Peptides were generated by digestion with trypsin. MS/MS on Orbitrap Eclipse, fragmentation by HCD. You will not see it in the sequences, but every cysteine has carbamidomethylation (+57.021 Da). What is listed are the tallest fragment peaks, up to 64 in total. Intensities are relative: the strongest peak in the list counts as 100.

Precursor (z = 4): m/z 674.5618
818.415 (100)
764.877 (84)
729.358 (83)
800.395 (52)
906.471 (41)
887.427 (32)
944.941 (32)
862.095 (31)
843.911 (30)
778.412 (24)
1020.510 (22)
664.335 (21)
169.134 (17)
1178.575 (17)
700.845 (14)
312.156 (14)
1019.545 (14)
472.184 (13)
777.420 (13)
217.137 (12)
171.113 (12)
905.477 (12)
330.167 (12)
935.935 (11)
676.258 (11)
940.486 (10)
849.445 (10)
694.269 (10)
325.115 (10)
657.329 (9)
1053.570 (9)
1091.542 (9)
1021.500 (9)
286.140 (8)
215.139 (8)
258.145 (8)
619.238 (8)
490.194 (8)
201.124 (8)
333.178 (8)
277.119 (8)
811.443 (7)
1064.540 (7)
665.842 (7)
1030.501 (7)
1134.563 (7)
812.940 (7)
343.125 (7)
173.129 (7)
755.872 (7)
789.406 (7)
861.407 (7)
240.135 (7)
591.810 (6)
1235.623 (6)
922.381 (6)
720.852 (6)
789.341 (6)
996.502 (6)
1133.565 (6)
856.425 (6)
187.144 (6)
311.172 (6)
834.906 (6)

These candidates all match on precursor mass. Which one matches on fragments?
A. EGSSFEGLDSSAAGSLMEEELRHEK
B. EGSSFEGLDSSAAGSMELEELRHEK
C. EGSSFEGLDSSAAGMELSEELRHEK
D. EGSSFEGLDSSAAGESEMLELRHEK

Candidate B.

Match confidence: secure, 99%
Explained peaks: 171.11 -> int(GL); 258.15 -> y2-H2O; 277.12 -> int(FE); 286.14 -> int(GLD); 343.13 -> b4-H2O; 490.19 -> b5-H2O; 591.81 -> y9^2+; 619.24 -> b6-H2O; 657.33 -> y10^2+; 676.26 -> b7-H2O; 694.27 -> b7; 700.85 -> y11^2+; 729.36 -> y12^2+; 755.87 -> y13-H2O^2+; 764.88 -> y13^2+; 789.34 -> b8-H2O; 800.40 -> y14^2+; 811.44 -> y6; 834.91 -> y15-H2O^2+; 843.91 -> y15^2+; 887.43 -> y16^2+; 922.38 -> b9; 935.94 -> y17-H2O^2+; 940.49 -> y7; 944.94 -> y17^2+; 1053.57 -> y8